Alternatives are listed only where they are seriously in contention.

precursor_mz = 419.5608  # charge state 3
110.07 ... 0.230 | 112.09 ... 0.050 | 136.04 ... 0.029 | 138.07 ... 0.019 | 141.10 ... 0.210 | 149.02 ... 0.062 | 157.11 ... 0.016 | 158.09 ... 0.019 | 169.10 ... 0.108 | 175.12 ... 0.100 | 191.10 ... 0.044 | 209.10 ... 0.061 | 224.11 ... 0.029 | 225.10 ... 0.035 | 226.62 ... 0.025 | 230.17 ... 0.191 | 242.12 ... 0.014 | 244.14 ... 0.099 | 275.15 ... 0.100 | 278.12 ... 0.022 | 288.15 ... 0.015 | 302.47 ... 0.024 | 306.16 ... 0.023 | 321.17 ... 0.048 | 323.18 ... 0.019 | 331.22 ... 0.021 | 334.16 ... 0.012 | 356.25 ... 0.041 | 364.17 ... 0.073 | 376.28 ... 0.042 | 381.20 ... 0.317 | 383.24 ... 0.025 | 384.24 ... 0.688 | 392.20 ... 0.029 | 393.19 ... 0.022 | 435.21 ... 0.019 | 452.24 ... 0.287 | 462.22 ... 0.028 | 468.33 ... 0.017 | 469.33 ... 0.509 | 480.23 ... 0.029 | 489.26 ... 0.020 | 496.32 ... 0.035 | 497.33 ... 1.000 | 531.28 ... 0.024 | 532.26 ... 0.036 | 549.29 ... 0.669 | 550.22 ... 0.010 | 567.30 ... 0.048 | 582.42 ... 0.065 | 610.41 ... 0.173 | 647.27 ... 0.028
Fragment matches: 497.33 b3, 384.24 b2, 549.29 y5-H3PO4, 469.33 a3, 381.20 y3-H3PO4, 452.24 y4-H3PO4, 110.07 imm H, 141.10 internal-PA-CO, 230.17 tag ion, 610.41 b4, 169.10 internal-PA, 275.15 y5-H3PO4²⁺, 175.12 y1, 244.14 y2-H3PO4, 582.42 a4, 209.10 internal-AH, 112.09 imm R-NH3, 191.10 y3-H3PO4²⁺, 356.25 a2, 647.27 y5, 226.62 y4-H3PO4²⁺, 306.16 internal-PAH, 158.09 y1-NH3, 157.11 y1-H2O, 550.22 y4
Suggested sequence: [TMT6plex]-PGLLPAHS[Phospho]R (confidence 0.99)
Formula: C50[13C]4H91N15[15N]O16P | Mass error: -2.8 ppm | Cleavages seen: 5 of 8 | Organism: Homo sapiens | Order not fixed by the main ion series: P1-G2, A6-S8

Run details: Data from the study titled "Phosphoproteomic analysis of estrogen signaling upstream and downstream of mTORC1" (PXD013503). The sample was obtained from Homo sapiens. Data acquired on Q Exactive.